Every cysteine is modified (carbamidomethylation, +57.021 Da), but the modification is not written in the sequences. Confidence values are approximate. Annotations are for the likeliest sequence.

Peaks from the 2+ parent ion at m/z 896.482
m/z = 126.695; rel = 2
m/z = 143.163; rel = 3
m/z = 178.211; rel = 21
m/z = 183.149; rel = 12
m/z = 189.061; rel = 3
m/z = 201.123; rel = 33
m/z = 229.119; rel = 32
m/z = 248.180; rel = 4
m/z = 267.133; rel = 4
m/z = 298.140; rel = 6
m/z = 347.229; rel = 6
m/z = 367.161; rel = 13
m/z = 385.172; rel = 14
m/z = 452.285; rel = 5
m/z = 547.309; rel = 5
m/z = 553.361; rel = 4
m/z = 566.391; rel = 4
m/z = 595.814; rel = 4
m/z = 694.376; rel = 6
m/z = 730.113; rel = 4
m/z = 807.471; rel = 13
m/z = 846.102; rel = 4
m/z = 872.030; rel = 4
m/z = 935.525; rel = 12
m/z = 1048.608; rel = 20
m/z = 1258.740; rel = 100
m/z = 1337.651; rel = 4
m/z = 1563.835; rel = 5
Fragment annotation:
  201.123 a2
  229.119 b2
  298.140 b3-18
  347.229 y3
  385.172 b4-18
  452.285 internal PILQ
  547.309 y5
  694.376 y6
  807.471 y7
  935.525 y8
  1048.608 y9
  1258.740 y11
  1563.835 y14
Best hit: DISSMPILQLFAESIK (confidence 0.99)
Modifications: none
Explained intensity: 74%
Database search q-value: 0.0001
Measured neutral mass: 1790.949 Da
Order not fixed by the main ion series: D1-I2, S3-M5, P6-I7, A12-E13, S14-K16

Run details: The study covers Spodoptera frugiperda and Trichoplusia ni. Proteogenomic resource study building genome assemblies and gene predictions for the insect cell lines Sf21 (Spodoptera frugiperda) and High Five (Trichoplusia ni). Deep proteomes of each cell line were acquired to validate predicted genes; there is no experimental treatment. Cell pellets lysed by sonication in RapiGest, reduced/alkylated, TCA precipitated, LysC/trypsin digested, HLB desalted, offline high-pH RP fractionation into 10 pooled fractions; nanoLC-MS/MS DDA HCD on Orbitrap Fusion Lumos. Recorded for this sample: strain: High Five; material: cells; extract: tryptic peptides, high pH reversed-phase prefractionated; method: MaxQuant Andromeda peak list, HCD FTMS. Cleaved with trypsin. These are deconvoluted peaks, so an ion of higher charge, the precursor included, can appear at its 1+ m/z.